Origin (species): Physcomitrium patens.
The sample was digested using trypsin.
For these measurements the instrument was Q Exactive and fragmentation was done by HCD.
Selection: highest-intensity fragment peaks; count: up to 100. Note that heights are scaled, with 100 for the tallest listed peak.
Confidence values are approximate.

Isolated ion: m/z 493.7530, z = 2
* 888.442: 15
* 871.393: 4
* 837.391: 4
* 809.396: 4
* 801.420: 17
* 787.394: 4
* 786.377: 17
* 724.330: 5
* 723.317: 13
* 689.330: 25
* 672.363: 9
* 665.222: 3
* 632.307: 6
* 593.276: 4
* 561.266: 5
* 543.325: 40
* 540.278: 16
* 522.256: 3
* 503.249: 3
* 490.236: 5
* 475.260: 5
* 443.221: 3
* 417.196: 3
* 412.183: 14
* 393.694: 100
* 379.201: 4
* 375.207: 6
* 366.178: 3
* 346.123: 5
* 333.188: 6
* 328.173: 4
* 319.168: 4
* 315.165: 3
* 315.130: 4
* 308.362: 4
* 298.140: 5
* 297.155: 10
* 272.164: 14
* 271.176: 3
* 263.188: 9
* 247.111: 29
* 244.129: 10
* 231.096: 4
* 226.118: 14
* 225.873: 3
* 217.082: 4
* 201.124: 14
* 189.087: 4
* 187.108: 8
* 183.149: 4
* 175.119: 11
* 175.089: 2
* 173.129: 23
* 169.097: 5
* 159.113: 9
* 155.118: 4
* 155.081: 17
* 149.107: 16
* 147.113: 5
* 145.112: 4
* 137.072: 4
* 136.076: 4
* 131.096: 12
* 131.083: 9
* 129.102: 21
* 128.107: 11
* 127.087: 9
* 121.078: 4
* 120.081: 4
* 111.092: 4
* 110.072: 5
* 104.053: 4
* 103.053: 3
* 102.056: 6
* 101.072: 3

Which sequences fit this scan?
VTPGAADKPM
Confidence: 0.99
Close rivals: none

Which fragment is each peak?
247.111 y_2; 375.207 y_3; 490.236 y_4; 561.266 y_5; 632.307 y_6; 689.330 y_7; 786.377 y_8; 393.694 y_8²⁺; 201.124 b_2; 173.129 a_2; 226.118 int PGA; 297.155 int PGAA; 315.130 int GAAD; 315.165 int ADK; 412.183 int PGAAD; 540.278 int PGAADK; 104.053 Imm-M

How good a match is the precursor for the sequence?
The theoretical value, m/z 493.7524, yields a relative error of +1.2 ppm.

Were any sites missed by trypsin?
There are none.

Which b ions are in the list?
b2.

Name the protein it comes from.
Uncharacterized protein (LOC112279602, A9TWR9), residues 97 to 106; number of other genes with the same peptide: 2.